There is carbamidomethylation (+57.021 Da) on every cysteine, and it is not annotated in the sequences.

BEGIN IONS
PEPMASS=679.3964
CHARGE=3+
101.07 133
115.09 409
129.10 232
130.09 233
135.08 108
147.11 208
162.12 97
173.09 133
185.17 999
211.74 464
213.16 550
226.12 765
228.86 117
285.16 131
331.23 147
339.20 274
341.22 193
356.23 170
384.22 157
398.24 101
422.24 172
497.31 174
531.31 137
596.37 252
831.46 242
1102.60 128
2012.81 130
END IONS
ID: IVAGVGVPQITAVSNVAEALK
Certainty: 90%
PTMs: none
Precursor mass error: -0.2 ppm
Explained intensity: 72%
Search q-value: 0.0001
Protein's organism: Cupriavidus necator
Order not shown by the fragments: I1-V2, A3-G4, V5-G6, P8-I10, T11-V13, S14-V16, A17-E18, A19-L20
Ion assignments: 185.17 a2, 226.12 internal-PQ, 213.16 b2, 339.20 internal-PQI, 596.37 b7, 831.46 y8, 130.09 y1-NH3, 129.10 y1-H2O, 147.11 y1, 341.22 b4, 497.31 b6, 331.23 y3, 531.31 y5, 101.07 Q immonium, 173.09 internal-TA, 285.16 internal-NVA, 1102.60 y11

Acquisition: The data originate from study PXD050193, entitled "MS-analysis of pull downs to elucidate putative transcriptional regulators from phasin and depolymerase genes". Biological source: Cupriavidus necator H16. Conditions of this sample: strain: Re2058/pCB113 (derived from H16); material: promoter pull-down eluate from crude protein extract; medium: mineral salts medium with canola oil and urea; treatment: promoter DNA pull-down. Proteins were subjected to digestion with trypsin. MS instrument: Q Exactive HF. Charge deconvolution was applied to those fragments whose charge was readable.